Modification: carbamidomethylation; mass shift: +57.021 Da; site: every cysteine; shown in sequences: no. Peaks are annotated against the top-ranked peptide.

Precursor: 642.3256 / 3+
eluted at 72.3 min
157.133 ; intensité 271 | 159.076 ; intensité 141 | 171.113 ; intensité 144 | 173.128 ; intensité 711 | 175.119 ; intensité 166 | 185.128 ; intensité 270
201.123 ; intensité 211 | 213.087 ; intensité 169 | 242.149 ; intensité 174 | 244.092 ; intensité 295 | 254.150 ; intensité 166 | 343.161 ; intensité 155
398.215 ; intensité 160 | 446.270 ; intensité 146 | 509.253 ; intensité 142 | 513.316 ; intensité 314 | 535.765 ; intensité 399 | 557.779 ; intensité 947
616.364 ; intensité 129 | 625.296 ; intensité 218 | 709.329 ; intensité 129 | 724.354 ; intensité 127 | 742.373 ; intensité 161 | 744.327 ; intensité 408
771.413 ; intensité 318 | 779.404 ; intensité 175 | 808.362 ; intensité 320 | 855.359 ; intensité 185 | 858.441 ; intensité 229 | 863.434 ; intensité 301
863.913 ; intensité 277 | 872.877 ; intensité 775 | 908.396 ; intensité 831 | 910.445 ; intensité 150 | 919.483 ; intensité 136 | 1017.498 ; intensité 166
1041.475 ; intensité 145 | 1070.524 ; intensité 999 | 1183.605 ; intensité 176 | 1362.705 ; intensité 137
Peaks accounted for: y3+ at 398.22; y6+ at 771.41; y7+ at 858.44; y9+ at 1070.52; y9++ at 535.77; y10+ at 1183.61; b2+ at 159.08; b7+ at 742.37; b3-H2O+ at 254.15; b6-H2O+ at 625.30; b7-H2O+ at 724.35; internal ENV at 343.16
Proposed sequence: ASIQENVLPDSPLYHNK, 90%
Modified residues: none
Formula: C85H133N23O28
Monoisotopic mass: 1923.9690 Da
Explained intensity: 28%
Bond coverage: 6 of 16
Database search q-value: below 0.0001

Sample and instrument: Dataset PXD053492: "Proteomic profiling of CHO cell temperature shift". The biological source of the sample is Cricetulus griseus. enzyme=trypsin. Instrument and fragmentation method: Orbitrap Eclipse, HCD.